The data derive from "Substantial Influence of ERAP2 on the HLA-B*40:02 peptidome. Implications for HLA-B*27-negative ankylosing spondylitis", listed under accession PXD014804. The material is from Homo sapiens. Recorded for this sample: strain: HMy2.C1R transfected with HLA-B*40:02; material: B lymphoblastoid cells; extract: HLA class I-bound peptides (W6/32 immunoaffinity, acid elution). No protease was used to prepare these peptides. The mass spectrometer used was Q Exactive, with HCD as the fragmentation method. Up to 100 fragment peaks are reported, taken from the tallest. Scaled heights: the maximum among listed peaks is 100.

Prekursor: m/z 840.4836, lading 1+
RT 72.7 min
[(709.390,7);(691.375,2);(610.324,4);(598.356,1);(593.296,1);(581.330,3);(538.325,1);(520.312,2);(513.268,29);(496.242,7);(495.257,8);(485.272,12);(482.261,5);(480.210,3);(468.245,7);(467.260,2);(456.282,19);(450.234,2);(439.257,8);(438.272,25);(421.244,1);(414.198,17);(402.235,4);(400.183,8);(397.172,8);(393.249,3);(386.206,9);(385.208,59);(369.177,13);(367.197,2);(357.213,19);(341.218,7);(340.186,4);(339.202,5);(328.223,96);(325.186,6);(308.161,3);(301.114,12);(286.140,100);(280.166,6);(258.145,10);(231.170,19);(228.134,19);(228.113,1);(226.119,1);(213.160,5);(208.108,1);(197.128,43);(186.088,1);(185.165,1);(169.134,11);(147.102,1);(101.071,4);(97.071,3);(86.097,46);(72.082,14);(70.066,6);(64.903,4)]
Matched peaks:
y2 231.170
y3 328.223
y4 456.282
b3 286.140
b4 385.208
b5 513.268
b6 610.324
b7 709.390
y2-18 213.160
y4-18 438.272
y4-17 439.257
y5-17 538.325
b4-18 367.197
b5-18 495.257
b5-17 496.242
b6-17 593.296
b7-18 691.375
a3 258.145
a4 357.213
a5 485.272
internal PV-28 169.134
internal PV 197.128
internal QP 226.119
internal VQ 228.134
internal VQP 325.186
internal IVQ 341.218
imm P 70.066
imm V 72.082
imm L/I 86.097
imm Q 101.071
Proposed peptides: {"GDIVQPVL": "99%"}
Modifications: none | Molecular formula: C38H65N9O12 | Mass error: +1.3 ppm | Matched intensity: 82% | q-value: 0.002 | Precursor neutral mass: 839.476 Da | Stretches of unproven order: G1-I3